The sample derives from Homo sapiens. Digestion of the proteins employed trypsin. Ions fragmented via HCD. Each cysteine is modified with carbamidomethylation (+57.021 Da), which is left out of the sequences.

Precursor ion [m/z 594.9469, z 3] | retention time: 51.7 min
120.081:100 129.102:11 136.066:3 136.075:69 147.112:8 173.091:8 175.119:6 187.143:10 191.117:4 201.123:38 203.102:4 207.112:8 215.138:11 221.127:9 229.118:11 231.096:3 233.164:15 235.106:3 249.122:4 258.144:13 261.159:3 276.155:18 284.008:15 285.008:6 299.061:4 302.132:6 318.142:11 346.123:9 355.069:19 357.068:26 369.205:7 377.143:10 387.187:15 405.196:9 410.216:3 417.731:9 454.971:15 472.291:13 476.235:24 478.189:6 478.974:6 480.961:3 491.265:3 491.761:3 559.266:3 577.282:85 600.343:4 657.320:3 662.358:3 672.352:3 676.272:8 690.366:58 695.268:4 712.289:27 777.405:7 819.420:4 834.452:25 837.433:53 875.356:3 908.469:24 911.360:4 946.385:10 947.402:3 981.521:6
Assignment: FSTFNDYAFLTAEEK
ID confidence: 99%
Modifications: none; Chemical formula: C83H115N17O27; Error: +2.3 ppm; Share of listed intensity explained: 71%; Backbone bonds with an ion: 10 of 14; Neutral mass: 1781.819 Da
Fragment assignments:
- 147.112: y1 +K
- 276.155: y2 +E
- 405.196: y3 +E
- 203.102: y3^2+
- 476.235: y4 +A
- 577.282: y5 +T
- 690.366: y6 +L
- 837.433: y7 +F
- 908.469: y8 +A
- 235.106: b2 +FS
- 712.289: b6
- 875.356: b7 +Y
- 946.385: b8 +A
- 129.102: y1-18
- 258.144: y2-18
- 387.187: y3-18
- 559.266: y5-18
- 672.352: y6-18
- 819.420: y7-18
- 410.216: y7-18^2+
- 318.142: b3-18
- 695.268: b6-17
- 207.112: a2
- 173.091: TA internal
- 187.143: LT-28 internal
- 215.138: LT internal
- 221.127: TF-28 internal
- 233.164: FL-28 internal
- 249.122: TF internal
- 261.159: FL internal
- 302.132: TAE internal
- 377.143: FND internal
- 478.189: TFND internal
- 120.081: immonium F
- 136.075: immonium Y